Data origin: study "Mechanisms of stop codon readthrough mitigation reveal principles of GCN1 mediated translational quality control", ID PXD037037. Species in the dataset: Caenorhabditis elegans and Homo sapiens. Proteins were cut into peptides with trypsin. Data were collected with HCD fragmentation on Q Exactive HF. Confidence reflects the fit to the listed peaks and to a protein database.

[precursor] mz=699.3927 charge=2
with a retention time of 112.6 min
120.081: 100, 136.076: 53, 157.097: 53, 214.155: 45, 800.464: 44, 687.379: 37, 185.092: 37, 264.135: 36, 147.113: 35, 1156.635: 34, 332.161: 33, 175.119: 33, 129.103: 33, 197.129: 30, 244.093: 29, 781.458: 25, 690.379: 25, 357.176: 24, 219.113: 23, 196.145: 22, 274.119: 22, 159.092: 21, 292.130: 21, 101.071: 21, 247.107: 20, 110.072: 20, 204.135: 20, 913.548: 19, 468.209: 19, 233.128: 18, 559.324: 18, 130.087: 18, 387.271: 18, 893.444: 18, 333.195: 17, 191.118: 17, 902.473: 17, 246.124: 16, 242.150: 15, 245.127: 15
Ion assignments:
101.071: a1
175.119: y1
214.155: a2
242.150: b2
357.176: b3
387.271: y3
468.209: b4-17
559.324: y5
687.379: y6
800.464: y7
913.548: y8
1156.635: y10
Ranked matches:
1) QIDQLIQGDVIR [99%]
Elemental formula: C60H104N18O20 | Calculated monoisotopic mass: 1396.7674 Da | Taxon: Caenorhabditis elegans | Neutral mass: 1396.771 Da | Order not fixed by the main ion series: Q1-I2, G8-D9, V10-I11